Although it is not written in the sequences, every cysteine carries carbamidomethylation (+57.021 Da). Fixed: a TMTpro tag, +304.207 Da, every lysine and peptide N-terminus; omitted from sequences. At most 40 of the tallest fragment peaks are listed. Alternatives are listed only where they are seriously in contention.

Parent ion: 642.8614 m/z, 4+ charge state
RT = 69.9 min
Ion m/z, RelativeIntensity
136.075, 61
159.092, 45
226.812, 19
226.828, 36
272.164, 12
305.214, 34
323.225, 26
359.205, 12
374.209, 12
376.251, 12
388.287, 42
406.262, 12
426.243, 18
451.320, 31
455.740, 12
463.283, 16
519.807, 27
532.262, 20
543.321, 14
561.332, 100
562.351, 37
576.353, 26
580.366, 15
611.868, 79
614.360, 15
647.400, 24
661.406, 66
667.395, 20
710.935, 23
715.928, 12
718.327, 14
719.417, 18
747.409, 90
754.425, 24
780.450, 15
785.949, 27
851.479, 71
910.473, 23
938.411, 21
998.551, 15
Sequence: AGQWYVEKFPSSEK
Confidence: almost certain, 99%
Lower-ranked matches: none in contention
Modifications: only the fixed ones | Error: -1.6 ppm | Bond coverage: 12 of 13 | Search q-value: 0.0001 | Protein: Adventurous gliding motility protein U (agmU, Q6MPL7) | Residues: 574-587 | Species: Bdellovibrio bacteriovorus | Order not fixed by the main ion series: G2-Q3
Fragment assignments: Y immonium 136.075 | W immonium 159.092 | cleaved tag 305.214 | b1 376.251 | y5 2+ 426.243 | y1 451.320 | b3-H2O 543.321 | b3 561.332 | y2-H2O 562.351 | y2 580.366 | y3 667.395 | y7 2+ 715.928 | a4 719.417 | b4 747.409 | y4 754.425 | y8 2+ 780.450 | b8 2+ 785.949 | y5 851.479 | b5 910.473 | y6 998.551

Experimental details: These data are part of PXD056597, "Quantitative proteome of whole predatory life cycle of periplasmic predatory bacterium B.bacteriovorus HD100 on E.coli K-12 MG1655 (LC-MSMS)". The origin of the sample is Bdellovibrio bacteriovorus HD100. The sample: strain: HD100 and K-12 MG1655; material: cell pellet; genotype: wild type; medium: Ca/HEPES buffer. Protease used: trypsin. Instrument used: Orbitrap Fusion Lumos.